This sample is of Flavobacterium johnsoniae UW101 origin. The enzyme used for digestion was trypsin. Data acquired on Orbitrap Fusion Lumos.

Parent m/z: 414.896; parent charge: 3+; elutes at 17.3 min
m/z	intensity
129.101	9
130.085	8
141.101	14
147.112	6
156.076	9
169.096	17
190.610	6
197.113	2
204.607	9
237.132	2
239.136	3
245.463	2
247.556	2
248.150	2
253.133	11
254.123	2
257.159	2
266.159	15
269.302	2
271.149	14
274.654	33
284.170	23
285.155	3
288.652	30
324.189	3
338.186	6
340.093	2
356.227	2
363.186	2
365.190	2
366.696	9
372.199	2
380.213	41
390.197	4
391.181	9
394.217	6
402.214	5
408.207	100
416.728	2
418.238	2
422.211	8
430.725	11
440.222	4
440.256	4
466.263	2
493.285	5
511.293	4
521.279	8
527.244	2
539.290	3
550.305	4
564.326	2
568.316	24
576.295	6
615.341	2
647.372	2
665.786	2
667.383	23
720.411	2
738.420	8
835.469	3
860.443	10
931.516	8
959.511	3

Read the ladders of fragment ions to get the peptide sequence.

Precursor record: m/z 414.896 | charge 3+ | neutral mass 1241.666 Da.

y ladder from the C-terminus, baseline water + proton = 19.018:
y1 147.112: +128.094 = K
y2 284.170: +137.058 = H
y 440.256: +156.086 = maybe R, or G + V; order not shown
y 511.293: +71.037 = A
y 568.316: +57.023 = G
y 667.383: +99.067 = V
y 738.420: +71.037 = A
y 835.469: +97.049 = P
Step from the last y ion to MH+: 407.20 = a gap, left open

Reading from the N-terminal end, the b series starts at a proton (1.007):
b2 271.149: +270.142 = maybe N + R; order not shown
b3 408.207: +137.058 = H
b5 576.295: +168.088 = maybe A + P; order not shown
b 860.443: +284.148 = maybe Q + R; order not shown
b 959.511: +99.068 = V
Between the last b ion and the whole peptide (MH+ - H2O): 265.15 = maybe H + K; order not shown

Joining the ladders at b 860.443 and y 440.256: 57.02 = G

That gives (270.142 Da)HPAVGAGVHK; these steps do not settle the rest.

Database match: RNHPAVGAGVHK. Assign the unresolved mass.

270.142 = RN (calculated 270.144)
Whole peptide: calculated 1241.674 Da, measured 1241.666.

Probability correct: 0.99
Identified fragments: 147.11 -> y1, 284.17 -> y2, 440.26 -> y4, 511.29 -> y5, 568.32 -> y6, 667.38 -> y7, 738.42 -> y8, 835.47 -> y9, 418.24 -> y9++, 271.15 -> b2, 408.21 -> b3, 204.61 -> b3++, 253.13 -> b4++, 576.30 -> b5, 288.65 -> b5++, 338.19 -> b6++, 366.70 -> b7++, 402.21 -> b8++, 860.44 -> b9, 430.73 -> b9++, 959.51 -> b10, 129.10 -> y1-H2O, 130.09 -> y1-NH3, 266.16 -> y2-H2O, 254.12 -> b2-NH3, 390.20 -> b3-H2O, 391.18 -> b3-NH3, 422.21 -> b9-NH3++, 380.21 -> a3, 931.52 -> a10, 141.10 -> internal PA-CO, 169.10 -> internal PA, 237.13 -> internal VH, 285.16 -> internal VGAG, 365.19 -> internal AGVH